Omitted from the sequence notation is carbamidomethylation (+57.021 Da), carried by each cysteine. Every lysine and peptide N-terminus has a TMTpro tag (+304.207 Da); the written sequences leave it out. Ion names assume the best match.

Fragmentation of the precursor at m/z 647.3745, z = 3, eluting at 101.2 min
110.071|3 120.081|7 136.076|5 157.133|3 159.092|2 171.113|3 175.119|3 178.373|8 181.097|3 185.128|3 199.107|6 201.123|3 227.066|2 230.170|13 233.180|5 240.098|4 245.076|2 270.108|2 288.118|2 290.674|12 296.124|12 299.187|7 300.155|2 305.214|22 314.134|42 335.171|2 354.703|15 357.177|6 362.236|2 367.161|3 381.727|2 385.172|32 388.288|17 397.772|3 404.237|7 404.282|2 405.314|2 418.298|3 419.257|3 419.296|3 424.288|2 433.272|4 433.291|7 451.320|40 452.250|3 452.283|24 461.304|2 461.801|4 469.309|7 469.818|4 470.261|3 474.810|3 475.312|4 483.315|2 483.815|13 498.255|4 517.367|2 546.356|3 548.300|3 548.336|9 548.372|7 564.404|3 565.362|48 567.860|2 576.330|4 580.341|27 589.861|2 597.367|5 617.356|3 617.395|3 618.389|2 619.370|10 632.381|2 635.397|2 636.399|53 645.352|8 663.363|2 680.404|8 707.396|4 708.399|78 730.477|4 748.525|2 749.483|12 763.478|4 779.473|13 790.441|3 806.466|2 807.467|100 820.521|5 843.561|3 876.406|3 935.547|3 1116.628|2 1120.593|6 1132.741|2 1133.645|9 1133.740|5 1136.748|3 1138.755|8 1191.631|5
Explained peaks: 451.32 = y1 +K, 565.36 = y2 +N, 636.40 = y3 +A, 749.48 = y4 +L, 820.52 = y5 +A, 935.55 = y6 +D, 1133.65 = y8 +PT, 452.28 = b1 +F, 580.34 = b2 +Q, 708.40 = b3 +Q, 807.47 = b4 +V, 1120.59 = b7 +PTD, 1191.63 = b8 +A, 548.34 = y2-NH3, 618.39 = y3-H2O, 619.37 = y3-NH3, 1116.63 = y8-NH3, 790.44 = b4-NH3, 424.29 = a1, 680.40 = a3, 779.47 = a4, 157.13 = int(AL-CO), 171.11 = int(PT-CO), 181.10 = int(PT-H2O), 185.13 = int(AL), 199.11 = int(PT), 270.11 = int(TDA-H2O), 288.12 = int(TDA), 296.12 = int(PTD-H2O), 300.16 = int(DAL), 314.13 = int(PTD), 385.17 = int(PTDA), 498.26 = int(PTDAL), 120.08 = F immonium, 305.21 = intact tag
Possible sequences:
#1 FQQVPTDALANK: 99%
Modified residues: only the fixed ones | Chemical formula: C75[13C]14H144N18[15N]4O25 | Monoisotopic mass: 1939.1024 Da | Share of listed intensity explained: 68% | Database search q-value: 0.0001 | Protein match: La-related protein 1 (Larp1, Q6ZQ58) | Protein's organism: Mus musculus | Precursor neutral mass: 1939.102 Da

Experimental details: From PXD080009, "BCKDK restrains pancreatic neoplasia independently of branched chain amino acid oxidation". The sample was prepared from Mus musculus. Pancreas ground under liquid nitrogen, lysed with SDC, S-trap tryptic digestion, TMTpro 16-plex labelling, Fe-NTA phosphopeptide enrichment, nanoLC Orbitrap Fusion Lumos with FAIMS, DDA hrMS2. Enzymatic digestion was performed using trypsin. Recorded with HCD fragmentation (instrument: Orbitrap Fusion Lumos).